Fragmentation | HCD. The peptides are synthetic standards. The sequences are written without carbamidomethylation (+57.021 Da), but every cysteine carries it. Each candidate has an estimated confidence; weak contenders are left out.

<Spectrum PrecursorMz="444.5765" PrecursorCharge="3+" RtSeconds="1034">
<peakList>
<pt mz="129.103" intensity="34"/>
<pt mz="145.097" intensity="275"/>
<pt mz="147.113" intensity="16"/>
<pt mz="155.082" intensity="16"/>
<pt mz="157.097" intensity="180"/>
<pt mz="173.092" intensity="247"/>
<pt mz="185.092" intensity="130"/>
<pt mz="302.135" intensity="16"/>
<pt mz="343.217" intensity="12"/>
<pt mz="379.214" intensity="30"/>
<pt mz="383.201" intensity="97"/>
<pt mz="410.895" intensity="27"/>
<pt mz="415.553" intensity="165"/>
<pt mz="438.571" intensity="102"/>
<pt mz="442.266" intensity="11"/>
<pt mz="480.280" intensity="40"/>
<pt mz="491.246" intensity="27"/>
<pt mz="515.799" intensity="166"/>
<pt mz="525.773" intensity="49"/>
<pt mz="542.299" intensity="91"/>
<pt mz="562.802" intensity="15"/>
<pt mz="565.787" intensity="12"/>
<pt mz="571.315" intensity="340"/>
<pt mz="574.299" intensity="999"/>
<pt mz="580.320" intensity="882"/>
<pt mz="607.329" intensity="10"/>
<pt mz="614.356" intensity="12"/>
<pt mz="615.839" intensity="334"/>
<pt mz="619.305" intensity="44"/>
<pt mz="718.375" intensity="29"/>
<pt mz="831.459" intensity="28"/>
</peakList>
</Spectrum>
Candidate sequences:
#1 TAEAKLVQNTEK - confident, 99%
Chemical formula: C56H98N16O21
Monoisotopic mass: 1330.7092 Da
Precursor error: -1.2 ppm
Backbone bonds with an ion: 9 of 11
Precursor neutral mass: 1330.708 Da
Order not fixed by the main ion series: N9-E11
Peak annotations:
129.10,y1-H2O+
145.10,a2+
147.11,y1+
155.08,b2-H2O+
173.09,b2+
302.14,b3+
410.90,y11+++
438.57,parent-H2O+++
442.27,int EAKL
480.28,y8++
491.25,y4+
515.80,y9++
571.32,y10-H2O++
580.32,y10++
607.33,y11-NH3++
614.36,b6+
615.84,y11++
619.31,y5+
718.38,y6+
831.46,y7+